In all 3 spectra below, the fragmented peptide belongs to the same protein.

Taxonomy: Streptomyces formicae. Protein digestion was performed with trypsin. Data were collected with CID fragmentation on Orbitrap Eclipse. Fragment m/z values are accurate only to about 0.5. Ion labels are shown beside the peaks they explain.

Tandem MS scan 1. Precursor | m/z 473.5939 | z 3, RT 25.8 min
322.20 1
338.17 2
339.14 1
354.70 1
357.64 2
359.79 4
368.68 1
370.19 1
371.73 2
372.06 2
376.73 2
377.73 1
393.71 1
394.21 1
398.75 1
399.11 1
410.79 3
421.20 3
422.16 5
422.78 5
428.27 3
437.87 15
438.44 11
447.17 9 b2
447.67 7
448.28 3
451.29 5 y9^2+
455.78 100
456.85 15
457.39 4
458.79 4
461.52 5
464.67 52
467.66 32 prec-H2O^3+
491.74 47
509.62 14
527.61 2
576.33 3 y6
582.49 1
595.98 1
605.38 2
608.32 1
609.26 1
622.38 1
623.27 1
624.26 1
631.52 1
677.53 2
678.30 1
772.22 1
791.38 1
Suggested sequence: [TMTpro]-AAASHTSAAATR
Est. probability: 95%

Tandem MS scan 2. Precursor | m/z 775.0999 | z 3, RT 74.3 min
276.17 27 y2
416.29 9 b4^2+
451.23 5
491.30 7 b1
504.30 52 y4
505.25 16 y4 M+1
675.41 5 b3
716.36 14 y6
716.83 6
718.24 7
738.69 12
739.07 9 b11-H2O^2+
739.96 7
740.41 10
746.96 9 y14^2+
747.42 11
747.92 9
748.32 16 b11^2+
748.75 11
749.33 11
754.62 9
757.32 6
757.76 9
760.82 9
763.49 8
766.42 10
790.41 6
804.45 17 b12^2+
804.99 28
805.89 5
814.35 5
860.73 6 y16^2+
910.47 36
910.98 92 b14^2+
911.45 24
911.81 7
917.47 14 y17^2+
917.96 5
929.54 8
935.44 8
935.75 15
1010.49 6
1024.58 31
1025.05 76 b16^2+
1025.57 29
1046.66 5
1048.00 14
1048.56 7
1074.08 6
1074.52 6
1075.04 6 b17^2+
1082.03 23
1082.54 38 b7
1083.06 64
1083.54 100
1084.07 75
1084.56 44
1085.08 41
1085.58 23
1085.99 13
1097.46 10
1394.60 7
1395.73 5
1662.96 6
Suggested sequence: [TMTpro]-WLARPPGAVQNLPDVETR
Est. probability: 99%

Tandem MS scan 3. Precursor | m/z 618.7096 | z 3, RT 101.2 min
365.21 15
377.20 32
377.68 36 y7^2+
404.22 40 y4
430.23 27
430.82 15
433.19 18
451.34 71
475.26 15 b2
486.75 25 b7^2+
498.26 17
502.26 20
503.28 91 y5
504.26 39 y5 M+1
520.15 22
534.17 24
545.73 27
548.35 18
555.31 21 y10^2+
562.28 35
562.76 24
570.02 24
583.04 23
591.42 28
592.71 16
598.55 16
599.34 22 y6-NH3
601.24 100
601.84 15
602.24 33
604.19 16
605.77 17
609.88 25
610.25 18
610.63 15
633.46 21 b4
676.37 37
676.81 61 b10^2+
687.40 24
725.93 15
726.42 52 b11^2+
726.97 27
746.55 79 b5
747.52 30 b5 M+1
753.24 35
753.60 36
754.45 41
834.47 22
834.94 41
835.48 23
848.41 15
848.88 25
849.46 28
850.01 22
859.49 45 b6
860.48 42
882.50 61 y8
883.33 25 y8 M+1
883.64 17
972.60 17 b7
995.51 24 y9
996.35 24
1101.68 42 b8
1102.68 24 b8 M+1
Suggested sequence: [TMTpro]-GIGTLLLEHLVSAAR
Est. probability: 99%

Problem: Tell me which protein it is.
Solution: Protein acetyltransferase (KY5_7217, A0A291QLA6).

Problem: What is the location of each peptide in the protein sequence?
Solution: GIGTLLLEHLVSAAR (113-127), AAASHTSAAATR (435-446), WLARPPGAVQNLPDVETR (638-655).

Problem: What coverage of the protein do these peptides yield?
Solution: 5% coverage, from 45 of 897 residues.